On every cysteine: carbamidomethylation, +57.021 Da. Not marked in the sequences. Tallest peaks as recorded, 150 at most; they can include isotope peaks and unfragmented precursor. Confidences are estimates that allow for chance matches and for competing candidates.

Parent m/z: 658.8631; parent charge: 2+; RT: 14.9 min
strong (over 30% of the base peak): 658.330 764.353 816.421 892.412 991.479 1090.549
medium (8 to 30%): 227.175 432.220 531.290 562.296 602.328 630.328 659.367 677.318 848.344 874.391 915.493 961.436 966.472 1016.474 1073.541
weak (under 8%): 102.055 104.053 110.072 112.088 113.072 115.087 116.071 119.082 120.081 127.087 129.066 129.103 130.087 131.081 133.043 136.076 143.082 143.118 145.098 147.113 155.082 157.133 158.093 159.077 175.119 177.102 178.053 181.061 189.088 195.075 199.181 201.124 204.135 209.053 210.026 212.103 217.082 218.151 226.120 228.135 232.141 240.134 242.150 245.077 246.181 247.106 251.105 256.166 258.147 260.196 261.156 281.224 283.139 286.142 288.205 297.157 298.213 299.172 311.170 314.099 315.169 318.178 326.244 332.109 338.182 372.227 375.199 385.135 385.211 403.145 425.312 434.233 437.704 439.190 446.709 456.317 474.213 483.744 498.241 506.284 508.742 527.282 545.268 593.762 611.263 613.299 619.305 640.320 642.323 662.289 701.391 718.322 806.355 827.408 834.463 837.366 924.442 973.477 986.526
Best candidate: LLVVQSDQSTAR
Reliability: 0.99
Also possible: none in contention
Modified residues: none
Calculated mass: 1315.7096 Da
Precursor error: +1.6 ppm
Explained intensity: 45%
Bonds covered: 8 of 11
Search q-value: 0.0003
Protein: Damage-control phosphatase ARMT1-like metal-binding domain-containing protein (PPAR00522_LOCUS788, A0A7S0UPF3)
Location: 258-269
Observed mass: 1315.712 Da
Residues the ladder does not order: S9-A11
Peak annotations:
| m/z | ion |
|---|---|
| 112.09 | imm R-NH3 |
| 158.09 | y1-NH3 |
| 175.12 | y1 |
| 189.09 | internal ST |
| 199.18 | a2 |
| 227.18 | b2 |
| 228.14 | internal VQ |
| 297.16 | internal VQS-H2O |
| 315.17 | internal VQS |
| 326.24 | b3 |
| 425.31 | b4 |
| 434.23 | y4 |
| 437.70 | y8-H2O^2+ |
| 446.71 | y8^2+ |
| 545.27 | y5-NH3 |
| 562.30 | y5 |
| 677.32 | y6 |
| 764.35 | y7 |
| 892.41 | y8 |
| 973.48 | y9-H2O |
| 991.48 | y9 |
| 1090.55 | y10 |

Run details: Organism of origin: Polytomella sp. SAG 198.80. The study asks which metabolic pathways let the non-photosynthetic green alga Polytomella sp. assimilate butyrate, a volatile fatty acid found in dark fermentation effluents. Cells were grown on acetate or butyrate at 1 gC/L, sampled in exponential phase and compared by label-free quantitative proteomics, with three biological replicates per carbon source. Experimental condition: strain: SAG 198.80; material: cells; medium: HAP medium with acetate (1 gC/L); time: exponential growth phase. Proteolysis was carried out with trypsin. The measurements were made on Q Exactive HF.